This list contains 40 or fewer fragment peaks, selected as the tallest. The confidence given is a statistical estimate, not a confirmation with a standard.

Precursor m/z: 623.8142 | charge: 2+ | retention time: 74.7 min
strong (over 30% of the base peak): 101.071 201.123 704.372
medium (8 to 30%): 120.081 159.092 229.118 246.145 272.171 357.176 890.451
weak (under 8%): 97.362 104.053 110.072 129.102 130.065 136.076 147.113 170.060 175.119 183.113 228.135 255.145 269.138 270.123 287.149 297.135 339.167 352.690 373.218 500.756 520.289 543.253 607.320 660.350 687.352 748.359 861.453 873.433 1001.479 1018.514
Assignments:
  101.071 imm. Q
  120.081 imm. F
  159.092 imm. W
  175.119 y_1+
  201.123 a_2+
  229.118 b_2+
  255.145 y_2-NH3+
  272.171 y_2+
  339.167 b_3-H2O+
  352.690 y_6++
  357.176 b_3+
  373.218 y_3+
  500.756 y_8-H2O++
  520.289 y_4+
  543.253 b_4+
  607.320 y_5+
  687.352 y_6-NH3+
  704.372 y_6+
  873.433 y_7-NH3+
  890.451 y_7+
  1001.479 y_8-NH3+
  1018.514 y_8+
Best candidate: DLQWPSFTPR 99%
Mods: none
Chemical formula: C58H83N15O16
Error: -0.3 ppm
Bond coverage: 8 of 9
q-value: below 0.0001
Neutral mass: 1245.614 Da
Order not shown by the fragments: D1-L2

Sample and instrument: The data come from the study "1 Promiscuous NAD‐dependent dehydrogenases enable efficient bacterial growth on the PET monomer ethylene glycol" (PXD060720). The biological material was derived from Paracoccus denitrificans SD1. Sample conditions: material: cells. The proteins were cleaved with trypsin. MS instrument: Orbitrap Exploris 480 | fragmentation: HCD.